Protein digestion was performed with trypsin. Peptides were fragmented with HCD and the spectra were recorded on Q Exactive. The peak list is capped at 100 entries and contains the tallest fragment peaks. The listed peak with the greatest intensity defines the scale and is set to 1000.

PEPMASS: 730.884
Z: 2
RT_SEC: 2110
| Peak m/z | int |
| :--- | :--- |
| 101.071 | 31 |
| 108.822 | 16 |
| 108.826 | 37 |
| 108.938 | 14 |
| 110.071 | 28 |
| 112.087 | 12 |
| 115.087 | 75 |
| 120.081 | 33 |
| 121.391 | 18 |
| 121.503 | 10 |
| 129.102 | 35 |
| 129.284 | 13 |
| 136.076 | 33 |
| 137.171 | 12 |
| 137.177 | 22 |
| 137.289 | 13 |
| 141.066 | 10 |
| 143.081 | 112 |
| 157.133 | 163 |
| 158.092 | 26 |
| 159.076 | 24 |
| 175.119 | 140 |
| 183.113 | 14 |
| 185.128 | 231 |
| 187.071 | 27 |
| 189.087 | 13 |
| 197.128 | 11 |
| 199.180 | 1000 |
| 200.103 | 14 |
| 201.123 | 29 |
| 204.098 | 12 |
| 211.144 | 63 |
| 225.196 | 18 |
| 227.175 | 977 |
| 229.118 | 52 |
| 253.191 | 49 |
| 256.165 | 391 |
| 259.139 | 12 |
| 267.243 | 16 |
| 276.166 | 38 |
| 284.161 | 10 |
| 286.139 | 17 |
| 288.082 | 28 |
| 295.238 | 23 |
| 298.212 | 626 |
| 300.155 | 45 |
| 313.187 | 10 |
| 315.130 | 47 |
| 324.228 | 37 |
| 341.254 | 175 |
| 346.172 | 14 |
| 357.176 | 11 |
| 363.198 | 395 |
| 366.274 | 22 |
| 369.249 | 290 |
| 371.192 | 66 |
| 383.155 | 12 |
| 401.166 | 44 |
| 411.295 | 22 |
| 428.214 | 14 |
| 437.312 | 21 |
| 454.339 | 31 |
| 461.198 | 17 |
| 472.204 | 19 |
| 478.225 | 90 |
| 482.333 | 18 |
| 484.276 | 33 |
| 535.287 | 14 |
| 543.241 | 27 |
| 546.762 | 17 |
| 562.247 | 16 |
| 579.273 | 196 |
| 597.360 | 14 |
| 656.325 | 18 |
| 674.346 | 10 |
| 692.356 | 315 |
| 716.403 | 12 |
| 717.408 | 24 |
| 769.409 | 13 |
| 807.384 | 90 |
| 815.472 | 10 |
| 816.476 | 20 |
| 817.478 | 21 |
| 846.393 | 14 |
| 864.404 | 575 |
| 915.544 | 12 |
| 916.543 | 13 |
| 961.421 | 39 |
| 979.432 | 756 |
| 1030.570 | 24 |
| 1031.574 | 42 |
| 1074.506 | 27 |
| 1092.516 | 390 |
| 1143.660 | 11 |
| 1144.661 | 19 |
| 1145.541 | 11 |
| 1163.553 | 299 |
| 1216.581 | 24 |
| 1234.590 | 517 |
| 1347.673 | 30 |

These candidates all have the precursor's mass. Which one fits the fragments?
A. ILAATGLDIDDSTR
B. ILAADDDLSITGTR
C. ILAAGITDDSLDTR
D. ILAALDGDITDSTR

It's D: ILAALDGDITDSTR.

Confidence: firm
Labelled peaks: 112.09: imm. R-NH3, 115.09: int. AA-CO, 143.08: int. AA, 157.13: int. LA-CO, 158.09: y1-NH3, 175.12: y1, 185.13: int. LA, 189.09: int. ST, 199.18: a2, 201.12: int. LD-CO, 227.18: b2, 229.12: int. LD, 256.17: int. LAA, 259.14: y2-NH3, 276.17: y2, 286.14: int. LDG, 288.08: int. DGD, 298.21: b3, 300.16: int. ALD, 341.25: a4, 346.17: y3-NH3, 357.18: int. ALDG, 363.20: y3, 369.25: b4, 371.19: int. AALD, 401.17: int. LDGD, 454.34: a5, 461.20: y4-NH3, 478.23: y4, 482.33: b5, 546.76: y10++, 562.25: y5-NH3, 579.27: y5, 597.36: b6, 674.35: y13++, 692.36: y6, 769.41: b8, 807.38: y7, 846.39: y8-H2O, 864.40: y8, 961.42: y9-H2O, 979.43: y9, 1074.51: y10-H2O, 1092.52: y10, 1145.54: y11-H2O, 1163.55: y11, 1216.58: y12-H2O, 1234.59: y12, 1347.67: y13